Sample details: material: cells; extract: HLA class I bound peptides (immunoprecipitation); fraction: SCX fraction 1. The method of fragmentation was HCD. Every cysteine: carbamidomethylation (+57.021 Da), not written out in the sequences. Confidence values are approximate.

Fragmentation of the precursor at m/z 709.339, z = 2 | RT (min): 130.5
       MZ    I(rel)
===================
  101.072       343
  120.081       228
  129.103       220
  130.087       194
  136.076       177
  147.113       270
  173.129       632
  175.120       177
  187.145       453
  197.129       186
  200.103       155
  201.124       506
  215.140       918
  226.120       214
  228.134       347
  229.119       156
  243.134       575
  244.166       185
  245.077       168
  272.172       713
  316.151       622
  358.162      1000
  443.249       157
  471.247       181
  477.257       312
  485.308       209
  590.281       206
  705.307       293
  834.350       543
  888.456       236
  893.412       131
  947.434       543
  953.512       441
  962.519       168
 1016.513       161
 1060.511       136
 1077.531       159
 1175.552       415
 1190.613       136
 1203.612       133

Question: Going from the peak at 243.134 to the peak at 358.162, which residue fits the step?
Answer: Difference 115.028, in line with aspartate (D) (residue mass 115.027).

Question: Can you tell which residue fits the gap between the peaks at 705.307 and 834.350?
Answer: Observed difference: 129.043. Matching residue: glutamine (Q) with deamidation. Residue mass: 129.043.

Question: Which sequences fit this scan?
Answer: {"LEDLLQ(deam)DAQDEK": "confident, 99%"}

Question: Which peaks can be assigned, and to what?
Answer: 147.11 is y1, 590.28 is y5, 705.31 is y6, 834.35 is y7, 947.43 is y8, 1060.51 is y9, 1175.55 is y10, 243.13 is b2, 358.16 is b3, 471.25 is b4, 129.10 is y1-18, 130.09 is y1-17, 215.14 is a2, 443.25 is a4, 200.10 is internal-AQ, 201.12 is internal-DL-28, 229.12 is internal-DL, 245.08 is internal-ED, 101.07 is imm Q

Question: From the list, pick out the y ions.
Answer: y1, y5, y6, y7, y8, y9 and y10.

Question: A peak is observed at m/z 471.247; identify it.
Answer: The peak at m/z 471.247 is b4: the first 4 residues (LEDL), charge 1+.